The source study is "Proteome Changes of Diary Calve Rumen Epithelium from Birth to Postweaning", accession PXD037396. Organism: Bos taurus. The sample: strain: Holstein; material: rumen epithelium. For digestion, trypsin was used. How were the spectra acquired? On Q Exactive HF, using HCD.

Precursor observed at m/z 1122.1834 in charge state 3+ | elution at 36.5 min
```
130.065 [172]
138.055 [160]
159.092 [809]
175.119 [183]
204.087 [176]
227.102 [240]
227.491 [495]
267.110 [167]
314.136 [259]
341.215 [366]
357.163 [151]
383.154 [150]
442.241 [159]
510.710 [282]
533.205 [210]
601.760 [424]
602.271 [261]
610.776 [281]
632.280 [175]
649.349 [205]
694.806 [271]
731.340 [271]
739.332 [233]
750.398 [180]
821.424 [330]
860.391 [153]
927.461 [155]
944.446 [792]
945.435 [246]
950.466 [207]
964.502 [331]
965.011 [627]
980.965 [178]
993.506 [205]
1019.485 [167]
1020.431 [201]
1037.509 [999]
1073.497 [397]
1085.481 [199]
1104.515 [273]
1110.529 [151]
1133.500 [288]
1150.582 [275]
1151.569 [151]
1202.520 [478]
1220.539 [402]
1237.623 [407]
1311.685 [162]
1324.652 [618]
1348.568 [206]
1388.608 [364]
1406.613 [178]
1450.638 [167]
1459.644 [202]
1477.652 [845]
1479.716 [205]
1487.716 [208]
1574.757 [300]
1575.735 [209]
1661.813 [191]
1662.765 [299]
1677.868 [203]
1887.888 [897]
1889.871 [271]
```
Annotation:
- y6, 649.349
- y7, 750.398
- y8, 821.424
- y9, 950.466
- y10, 1037.509
- y11, 1150.582
- y12, 1237.623
- y13, 1324.652
- y14, 1487.716
- y15, 1574.757
- y16, 1661.813
- y18, 1887.888
- y18++, 944.446
- b2, 267.110
- b4, 533.205
- b5, 632.280
- b6, 731.340
- b7, 860.391
- b8, 1020.431
- b8++, 510.710
- b9, 1133.500
- b10, 1220.539
- b10++, 610.776
- b11, 1406.613
- b12, 1477.652
- b12++, 739.332
- y10-H2O, 1019.485
- b10-H2O, 1202.520
- b10-H2O++, 601.760
- b11-H2O, 1388.608
- b11-H2O++, 694.806
- b12-H2O, 1459.644
- PE internal, 227.102
- PES internal, 314.136
- immonium W, 159.092
First choice: EHEHVVEC[Carbamidomethyl]ISWAPESSYSSISEATGSETKK (prob. 98%)
Modified residues: carbamidomethylation on C8
Calculated monoisotopic mass: 3363.5201 Da
Bond coverage: 21 of 29
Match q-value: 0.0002
Protein: Platelet-activating factor acetylhydrolase IB subunit beta (PAFAH1B1, P43033)
Taxon: Bos taurus
Measured neutral mass: 3363.528 Da
Residues whose order the peaks leave open: E1-H2, E3-H4, P13-E14, G25-K30